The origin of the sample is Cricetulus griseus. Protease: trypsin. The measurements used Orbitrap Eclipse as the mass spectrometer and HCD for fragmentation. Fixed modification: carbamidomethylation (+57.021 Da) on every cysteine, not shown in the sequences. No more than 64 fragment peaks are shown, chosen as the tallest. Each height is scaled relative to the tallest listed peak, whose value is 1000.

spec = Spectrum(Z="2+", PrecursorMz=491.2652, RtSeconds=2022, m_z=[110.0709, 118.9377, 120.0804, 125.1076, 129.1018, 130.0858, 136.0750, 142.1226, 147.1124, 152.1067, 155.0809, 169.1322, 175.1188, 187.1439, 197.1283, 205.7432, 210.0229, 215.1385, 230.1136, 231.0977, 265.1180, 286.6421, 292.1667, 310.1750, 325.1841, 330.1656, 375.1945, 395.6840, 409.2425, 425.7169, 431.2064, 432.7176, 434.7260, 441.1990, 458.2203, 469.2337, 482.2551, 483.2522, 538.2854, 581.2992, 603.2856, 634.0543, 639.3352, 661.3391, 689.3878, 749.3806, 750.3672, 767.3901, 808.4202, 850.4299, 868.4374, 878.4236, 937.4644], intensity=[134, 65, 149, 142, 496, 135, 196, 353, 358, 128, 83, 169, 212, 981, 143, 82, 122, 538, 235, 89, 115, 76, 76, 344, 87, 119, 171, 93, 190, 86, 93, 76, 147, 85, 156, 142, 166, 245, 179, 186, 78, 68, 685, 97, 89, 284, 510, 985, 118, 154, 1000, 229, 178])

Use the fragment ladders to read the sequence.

For precursor m/z 491.2652 and charge 2+: neutral mass 980.516 Da.

y ladder from the C-terminus, baseline water + proton = 19.018:
y1 147.1124: +128.0946 = K
y2 310.1750: +163.0626 = Y
y3 409.2425: +99.0675 = V
y4 538.2854: +129.0429 = E
y5 639.3352: +101.0498 = T
y6 767.3901: +128.0549 = Q
y7 868.4374: +101.0473 = T
Subtract the last y ion from the whole peptide (MH+): 113.09 = L/I

It matches LTQTEVYK, which is 980.518 Da by calculation. The mass differences alone cannot distinguish L from I.

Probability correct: 99%
Peaks accounted for:
mz,ion
147.1124,y1
310.1750,y2
409.2425,y3
538.2854,y4
639.3352,y5
767.3901,y6
868.4374,y7
434.7260,y7(2+)
215.1385,b2
129.1018,y1-H2O
130.0858,y1-NH3
292.1667,y2-H2O
749.3806,y6-H2O
750.3672,y6-NH3
375.1945,y6-H2O(2+)
850.4299,y7-H2O
425.7169,y7-H2O(2+)
197.1283,b2-H2O
325.1841,b3-H2O
187.1439,a2
482.2551,parent-H2O(2+)
230.1136,internal-TQ
231.0977,internal-TE
330.1656,internal-TEV
458.2203,internal-QTEV
136.0750,immonium Y